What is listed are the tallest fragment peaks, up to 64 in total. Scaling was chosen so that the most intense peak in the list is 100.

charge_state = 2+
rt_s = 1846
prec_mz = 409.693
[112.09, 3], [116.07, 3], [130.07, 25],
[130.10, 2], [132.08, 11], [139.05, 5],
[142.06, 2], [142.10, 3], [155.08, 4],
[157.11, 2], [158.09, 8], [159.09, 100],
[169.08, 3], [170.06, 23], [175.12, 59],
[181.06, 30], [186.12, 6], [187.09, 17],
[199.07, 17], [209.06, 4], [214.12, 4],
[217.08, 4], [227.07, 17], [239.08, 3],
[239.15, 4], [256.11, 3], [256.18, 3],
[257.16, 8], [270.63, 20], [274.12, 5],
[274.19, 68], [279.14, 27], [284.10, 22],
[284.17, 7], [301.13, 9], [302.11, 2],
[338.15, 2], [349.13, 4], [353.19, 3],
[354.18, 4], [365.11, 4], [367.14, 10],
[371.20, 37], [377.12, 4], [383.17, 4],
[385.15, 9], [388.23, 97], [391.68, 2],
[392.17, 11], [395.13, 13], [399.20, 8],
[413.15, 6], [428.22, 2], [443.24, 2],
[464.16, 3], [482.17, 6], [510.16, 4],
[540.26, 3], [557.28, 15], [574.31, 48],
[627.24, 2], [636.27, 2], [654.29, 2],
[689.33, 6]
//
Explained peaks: 112.09 immonium R-17, 157.11 y1-18, 158.09 y1-17, 159.09 immonium W, 175.12 y1, 186.12 NV-28 internal, 214.12 NV internal, 217.08 a2, 227.07 b2-18, 256.18 y2-18, 257.16 y2-17, 274.12 DW-28 internal, 274.19 y2, 279.14 y4-17^2, 301.13 WN internal, 302.11 DW internal, 371.20 y3-17, 388.23 y3, 413.15 b3-18, 557.28 y4-17, 574.31 y4, 627.24 b5-17, 689.33 y5
Assignment: EDWNVR (prob. 99%)
Mods: none
Intensity explained: 64%
Cleavages seen: 5 of 5
From protein: General transcription factor II-I (GTF2I, P78347)
Location: 562-567
Measured neutral mass: 817.371 Da

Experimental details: Taxon: Homo sapiens. Proteolysis was carried out with trypsin. Fragment ions were generated by HCD.